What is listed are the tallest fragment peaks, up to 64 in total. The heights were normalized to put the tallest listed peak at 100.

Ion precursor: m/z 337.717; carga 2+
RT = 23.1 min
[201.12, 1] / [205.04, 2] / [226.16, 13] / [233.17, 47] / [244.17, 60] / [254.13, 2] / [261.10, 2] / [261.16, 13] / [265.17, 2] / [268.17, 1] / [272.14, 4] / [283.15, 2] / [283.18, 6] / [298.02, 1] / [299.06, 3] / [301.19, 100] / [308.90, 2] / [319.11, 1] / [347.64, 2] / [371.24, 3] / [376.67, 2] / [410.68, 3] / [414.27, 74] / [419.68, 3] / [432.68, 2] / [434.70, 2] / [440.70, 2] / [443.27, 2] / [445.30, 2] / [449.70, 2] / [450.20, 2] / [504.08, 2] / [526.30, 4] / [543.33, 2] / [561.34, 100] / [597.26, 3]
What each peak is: no ion series assigned
Proposed peptide: not identified

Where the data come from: The sample comes from Galleria mellonella. Experimental condition: material: saliva; time: larva; medium: beeswax. The digest was prepared with trypsin. The instrument used was Q Exactive HF.